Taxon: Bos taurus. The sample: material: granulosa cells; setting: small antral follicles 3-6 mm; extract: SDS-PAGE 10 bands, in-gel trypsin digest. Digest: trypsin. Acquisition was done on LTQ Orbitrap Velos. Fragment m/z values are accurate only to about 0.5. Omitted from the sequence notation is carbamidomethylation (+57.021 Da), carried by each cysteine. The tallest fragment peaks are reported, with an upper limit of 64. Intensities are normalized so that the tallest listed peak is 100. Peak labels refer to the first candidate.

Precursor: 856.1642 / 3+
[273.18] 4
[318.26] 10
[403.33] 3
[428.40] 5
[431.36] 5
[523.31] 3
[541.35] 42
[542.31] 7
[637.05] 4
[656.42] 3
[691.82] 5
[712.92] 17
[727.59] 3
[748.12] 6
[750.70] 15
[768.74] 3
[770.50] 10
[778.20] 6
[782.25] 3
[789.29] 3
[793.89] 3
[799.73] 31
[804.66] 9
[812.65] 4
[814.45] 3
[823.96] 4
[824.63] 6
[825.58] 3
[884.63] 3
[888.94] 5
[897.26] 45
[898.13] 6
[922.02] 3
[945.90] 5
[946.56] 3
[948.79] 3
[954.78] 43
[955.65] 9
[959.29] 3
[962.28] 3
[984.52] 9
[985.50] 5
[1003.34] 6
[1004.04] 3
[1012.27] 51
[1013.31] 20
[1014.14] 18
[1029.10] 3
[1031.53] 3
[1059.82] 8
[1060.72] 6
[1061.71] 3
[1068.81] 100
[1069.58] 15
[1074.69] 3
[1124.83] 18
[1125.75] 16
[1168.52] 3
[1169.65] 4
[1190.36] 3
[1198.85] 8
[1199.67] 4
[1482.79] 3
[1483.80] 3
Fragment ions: 428.40 y(4), 541.35 y(5) +L, 656.42 y(6) +D, 770.50 y(7) +N, 984.52 y(9) +TI, 748.12 y(13)++, 804.66 y(14)++ +I, 897.26 y(16)++ +KG, 954.78 y(17)++ +D, 1012.27 y(18)++ +D, 1068.81 y(19)++ +I, 712.92 y(19)+++, 750.70 y(20)+++ +I, 1198.85 y(21)++ +F, 799.73 y(21)+++, 318.26 b(3) +GLF, 431.36 b(4) +I, 523.31 y(5)-H2O, 1059.82 y(19)-H2O++, 542.31 y(5) isotope, 985.50 y(9) isotope
Match: GLFIIDDKGILRQITINDLPVGR, low / GLFIIDDKGILRQITLNDLPVGR, low
The I/L forms fit the peaks equally well.